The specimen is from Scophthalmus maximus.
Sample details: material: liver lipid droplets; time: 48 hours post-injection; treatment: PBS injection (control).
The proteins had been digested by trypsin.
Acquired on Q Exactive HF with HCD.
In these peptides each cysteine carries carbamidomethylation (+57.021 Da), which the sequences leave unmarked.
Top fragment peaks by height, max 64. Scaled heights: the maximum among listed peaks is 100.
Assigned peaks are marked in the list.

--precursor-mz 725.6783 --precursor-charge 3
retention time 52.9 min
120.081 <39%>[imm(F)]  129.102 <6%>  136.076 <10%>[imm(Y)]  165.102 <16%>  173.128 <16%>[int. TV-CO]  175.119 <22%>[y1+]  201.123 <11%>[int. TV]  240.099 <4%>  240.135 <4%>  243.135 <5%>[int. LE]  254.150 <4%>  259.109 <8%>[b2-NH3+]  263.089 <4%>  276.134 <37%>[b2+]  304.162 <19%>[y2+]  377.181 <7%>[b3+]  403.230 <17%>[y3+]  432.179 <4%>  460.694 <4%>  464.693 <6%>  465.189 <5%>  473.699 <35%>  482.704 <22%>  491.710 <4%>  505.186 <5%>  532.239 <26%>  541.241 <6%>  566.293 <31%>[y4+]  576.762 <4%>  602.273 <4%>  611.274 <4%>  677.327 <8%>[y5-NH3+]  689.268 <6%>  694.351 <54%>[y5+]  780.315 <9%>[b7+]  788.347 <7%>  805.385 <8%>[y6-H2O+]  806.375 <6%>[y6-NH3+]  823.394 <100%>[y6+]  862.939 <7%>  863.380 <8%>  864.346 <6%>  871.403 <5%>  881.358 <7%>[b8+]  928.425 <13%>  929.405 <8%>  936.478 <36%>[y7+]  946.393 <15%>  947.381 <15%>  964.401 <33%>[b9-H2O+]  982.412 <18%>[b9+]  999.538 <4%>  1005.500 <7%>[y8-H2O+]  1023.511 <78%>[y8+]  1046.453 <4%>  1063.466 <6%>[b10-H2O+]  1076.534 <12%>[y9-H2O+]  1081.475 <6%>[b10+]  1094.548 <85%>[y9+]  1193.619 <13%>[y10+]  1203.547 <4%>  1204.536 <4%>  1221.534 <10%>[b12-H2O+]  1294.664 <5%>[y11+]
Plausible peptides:
  FQTSNSDTTVASLEQYVER [0.99]
Elemental formula: C92H143N25O36
Precursor mass error: +0.1 ppm
Matched intensity: 73%
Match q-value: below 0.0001
Neutral mass: 2174.013 Da